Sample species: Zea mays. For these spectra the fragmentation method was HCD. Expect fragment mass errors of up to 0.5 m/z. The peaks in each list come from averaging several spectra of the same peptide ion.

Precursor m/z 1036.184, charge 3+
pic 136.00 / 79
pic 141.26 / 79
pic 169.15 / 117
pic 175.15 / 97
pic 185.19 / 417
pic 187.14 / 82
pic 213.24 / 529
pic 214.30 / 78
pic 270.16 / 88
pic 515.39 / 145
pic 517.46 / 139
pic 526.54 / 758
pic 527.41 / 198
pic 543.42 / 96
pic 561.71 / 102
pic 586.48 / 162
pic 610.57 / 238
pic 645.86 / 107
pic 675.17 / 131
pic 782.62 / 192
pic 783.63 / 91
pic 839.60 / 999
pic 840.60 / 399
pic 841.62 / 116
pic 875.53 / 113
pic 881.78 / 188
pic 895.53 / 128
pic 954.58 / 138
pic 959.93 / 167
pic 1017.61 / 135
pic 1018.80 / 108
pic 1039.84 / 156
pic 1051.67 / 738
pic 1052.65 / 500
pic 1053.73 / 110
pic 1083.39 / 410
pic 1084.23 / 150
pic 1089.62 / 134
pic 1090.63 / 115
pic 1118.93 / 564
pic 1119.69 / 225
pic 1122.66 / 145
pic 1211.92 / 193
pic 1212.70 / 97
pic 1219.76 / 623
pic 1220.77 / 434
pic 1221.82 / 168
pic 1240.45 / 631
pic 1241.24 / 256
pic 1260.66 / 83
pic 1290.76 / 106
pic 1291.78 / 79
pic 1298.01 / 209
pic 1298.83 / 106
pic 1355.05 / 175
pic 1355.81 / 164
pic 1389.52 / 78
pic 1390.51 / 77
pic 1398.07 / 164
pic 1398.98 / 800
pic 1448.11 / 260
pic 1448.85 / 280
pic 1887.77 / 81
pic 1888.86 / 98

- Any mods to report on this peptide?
  Yes, the peptide is modified: carbamidomethylation on C11.

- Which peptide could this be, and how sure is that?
  LVVSNDGWASC[Carbamidomethyl]GVRDEAAPAPDGPVAAVAVR
Confidence: near certain

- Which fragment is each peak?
  y9 839.60, y11^2 526.54, y11 1051.67, y25^2 1240.45, y13 1219.76, y23^2 1118.93, b2 213.24, y11 13C 1052.65, y13 13C 1220.77, a2 185.19, y22^2 1083.39, y9 13C 840.60, y29^2 1448.11, y13^2 610.57, y26^2 1298.01, y24^2 or b24^2 1211.92, y8 782.62, y18^2 881.78, y27^2 1355.05, y28^2 1398.07, y6 586.48, y21^2 1039.84, y12 1122.66, y5 515.39, y10 954.58, y14^2 645.86, y14 1290.76, y1 175.15, y8 13C 783.63, y14 13C 1291.78

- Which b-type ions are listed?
  b2.

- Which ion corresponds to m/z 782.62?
  Ion: y8. m/z: 782.62. Corresponds to the last 8 residues (PVAAVAVR), charge 1+.

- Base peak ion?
  mz=839.60; ion=y9; description=the last 9 residues (GPVAAVAVR), charge 1+

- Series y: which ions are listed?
  y1, y5, y6, y8, y9, y10, y11, y12, y13, y14, y18, y21, y22, y23, y25, y26, y27, y28 and y29.